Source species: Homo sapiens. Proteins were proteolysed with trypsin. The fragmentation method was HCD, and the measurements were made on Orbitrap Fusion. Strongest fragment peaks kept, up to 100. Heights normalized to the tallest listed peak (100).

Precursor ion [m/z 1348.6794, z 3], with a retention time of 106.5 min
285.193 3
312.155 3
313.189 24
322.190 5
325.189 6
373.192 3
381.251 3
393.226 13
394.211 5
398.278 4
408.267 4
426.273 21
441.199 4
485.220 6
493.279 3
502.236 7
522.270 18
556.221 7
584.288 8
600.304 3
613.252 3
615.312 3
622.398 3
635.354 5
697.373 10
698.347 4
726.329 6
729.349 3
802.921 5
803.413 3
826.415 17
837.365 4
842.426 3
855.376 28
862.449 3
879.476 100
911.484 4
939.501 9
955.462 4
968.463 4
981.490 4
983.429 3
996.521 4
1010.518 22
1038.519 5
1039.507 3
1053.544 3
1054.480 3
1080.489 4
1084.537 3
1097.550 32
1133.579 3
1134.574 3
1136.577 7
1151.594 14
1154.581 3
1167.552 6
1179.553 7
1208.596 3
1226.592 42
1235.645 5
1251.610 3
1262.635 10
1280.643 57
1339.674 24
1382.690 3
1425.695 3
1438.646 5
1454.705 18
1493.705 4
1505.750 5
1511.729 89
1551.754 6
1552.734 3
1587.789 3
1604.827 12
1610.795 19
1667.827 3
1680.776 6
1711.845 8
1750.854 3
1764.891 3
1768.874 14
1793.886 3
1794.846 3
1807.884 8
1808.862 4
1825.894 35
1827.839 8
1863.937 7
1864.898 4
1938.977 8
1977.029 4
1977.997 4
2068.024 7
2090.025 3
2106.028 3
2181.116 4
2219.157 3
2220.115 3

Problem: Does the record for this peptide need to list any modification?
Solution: Yes. Modification list: carbamidomethylation on C16.

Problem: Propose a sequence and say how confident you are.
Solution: QALIPVDEDGLEPQVC[+57.0215]VIELGGTVGDIESMPFIEAFR
Reliability: almost certain, 98%

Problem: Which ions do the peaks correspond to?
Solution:
y7: 879.48
y13: 1511.73
b12: 1280.64
y10: 1226.59
y17: 1825.89
y9: 1097.55
b3: 313.19
y11: 1339.67
y8: 1010.52
b4: 426.27
y14: 1610.80
y4: 522.27
y12: 1454.71
b11: 1151.59
y16: 1768.87
y3: 393.23
b15: 1604.83
PQVC[+57.0215]VI internal: 697.37
b12-H2O: 1262.64
y15: 1711.85
y18: 1938.98
PQVC[+57.0215]V internal: 584.29
y17-H2O: 1807.88
y19: 2068.02
b17: 1863.94
C[+57.0215]VIE internal: 502.24
PQV internal: 325.19
PQVC[+57.0215] internal: 485.22
y5: 635.35
b10: 1038.52
b14: 1505.75
y2: 322.19
b18: 1977.03
y17-NH3: 1808.86
a4: 398.28
y20: 2181.12
PVDE internal: 441.20
b4-H2O: 408.27
b9: 981.49
y13-H2O: 1493.71
b19: 2106.03
a3: 285.19
y25^2+: 1382.69
b11-NH3: 1134.57
PVDEDG internal: 613.25
b6: 622.40
b15-NH3: 1587.79
b11-H2O: 1133.58
b20: 2219.16
PVD internal: 312.16
y7-NH3: 862.45
y16-H2O: 1750.85
C[+57.0215]VI internal: 373.19
y10-H2O: 1208.60

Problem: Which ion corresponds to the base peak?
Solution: The annotation at m/z 879.476 is y7, which stands for the last 7 residues (PFIEAFR), charge 1+.

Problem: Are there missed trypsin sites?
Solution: There are none.